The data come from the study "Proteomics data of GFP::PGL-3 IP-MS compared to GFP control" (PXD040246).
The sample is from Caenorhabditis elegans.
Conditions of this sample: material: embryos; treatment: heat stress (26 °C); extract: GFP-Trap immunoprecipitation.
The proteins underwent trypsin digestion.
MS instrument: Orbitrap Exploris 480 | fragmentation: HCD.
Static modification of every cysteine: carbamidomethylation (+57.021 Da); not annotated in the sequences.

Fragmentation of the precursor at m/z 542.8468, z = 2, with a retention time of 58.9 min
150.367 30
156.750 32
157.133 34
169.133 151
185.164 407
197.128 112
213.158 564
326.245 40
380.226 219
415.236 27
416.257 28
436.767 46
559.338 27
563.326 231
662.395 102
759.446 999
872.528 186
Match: VIIPVFALGR, 99%
PTMs: none
Elemental formula: C53H89N13O11
Mass error: -1.3 ppm
Intensity explained: 95%
Cleavages seen: 5 of 9
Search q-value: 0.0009
Protein's organism: Caenorhabditis elegans
Residues the ladder does not order: V1-I2, A7-R10
Fragment assignments: 416.257 (y(4)), 563.326 (y(5)), 662.395 (y(6)), 759.446 (y(7)), 380.226 (y(7)^2), 872.528 (y(8)), 436.767 (y(8)^2), 213.158 (b(2)), 326.245 (b(3)), 185.164 (a(2)), 169.133 (int. PV-CO), 197.128 (int. PV)